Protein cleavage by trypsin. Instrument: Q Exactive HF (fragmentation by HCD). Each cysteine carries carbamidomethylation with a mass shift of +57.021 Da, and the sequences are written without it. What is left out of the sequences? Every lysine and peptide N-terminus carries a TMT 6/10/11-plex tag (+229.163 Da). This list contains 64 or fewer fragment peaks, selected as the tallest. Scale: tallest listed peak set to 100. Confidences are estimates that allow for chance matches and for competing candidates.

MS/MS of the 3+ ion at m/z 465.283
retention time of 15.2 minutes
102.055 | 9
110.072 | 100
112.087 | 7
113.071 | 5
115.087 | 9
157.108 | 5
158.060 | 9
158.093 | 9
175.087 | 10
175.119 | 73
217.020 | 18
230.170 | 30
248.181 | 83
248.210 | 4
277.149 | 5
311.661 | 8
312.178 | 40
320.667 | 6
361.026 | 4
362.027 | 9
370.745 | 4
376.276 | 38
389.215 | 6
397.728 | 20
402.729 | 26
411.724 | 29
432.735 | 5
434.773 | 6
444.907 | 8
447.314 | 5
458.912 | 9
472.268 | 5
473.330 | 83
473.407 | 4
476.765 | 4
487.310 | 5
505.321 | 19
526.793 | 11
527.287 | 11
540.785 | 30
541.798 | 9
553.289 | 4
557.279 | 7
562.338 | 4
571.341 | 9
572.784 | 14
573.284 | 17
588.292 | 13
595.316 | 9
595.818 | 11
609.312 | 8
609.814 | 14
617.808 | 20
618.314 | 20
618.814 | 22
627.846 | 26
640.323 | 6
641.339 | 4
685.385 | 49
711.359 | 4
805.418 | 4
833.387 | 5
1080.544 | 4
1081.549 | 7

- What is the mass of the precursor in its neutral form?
  A neutral mass of 1392.827 Da follows from (m/z − 1.00728) × 3.

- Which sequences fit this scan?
  * GQGVNHVPK - very high

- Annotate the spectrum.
  376.276	y1
473.330	y2
472.268	b3
571.341	b4
685.385	b5
411.724	b6^2+
805.418	b6-NH3
110.072	imm H
230.170	cleaved tag

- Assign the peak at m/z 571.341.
  The peak at m/z 571.341 belongs to b4, i.e. the first 4 residues (GQGV), charge 1+.